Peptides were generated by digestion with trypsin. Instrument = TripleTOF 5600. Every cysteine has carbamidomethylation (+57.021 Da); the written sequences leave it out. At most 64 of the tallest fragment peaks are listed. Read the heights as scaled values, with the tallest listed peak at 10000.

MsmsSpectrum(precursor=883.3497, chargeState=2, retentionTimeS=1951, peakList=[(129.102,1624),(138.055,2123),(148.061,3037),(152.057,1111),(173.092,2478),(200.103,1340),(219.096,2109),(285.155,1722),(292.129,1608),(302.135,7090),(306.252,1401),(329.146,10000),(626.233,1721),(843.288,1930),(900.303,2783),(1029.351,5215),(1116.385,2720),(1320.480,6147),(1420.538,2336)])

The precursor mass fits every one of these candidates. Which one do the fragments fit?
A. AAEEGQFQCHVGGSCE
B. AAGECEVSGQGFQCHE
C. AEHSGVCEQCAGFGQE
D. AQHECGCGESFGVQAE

D
How many b and y ions match? 1 for A, 3 for B, 1 for C and 9 for D.

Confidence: firm
Labelled peaks:
- 329.146: y(3)-H2O
- 1320.480: b(12)
- 1029.351: b(9)
- 148.061: y(1)
- 900.303: b(8)
- 1116.385: b(10)
- 219.096: y(2)
- 843.288: b(7)
- 285.155: int. GVQ
- 626.233: b(5)
- 292.129: int. SFG
- 200.103: b(2)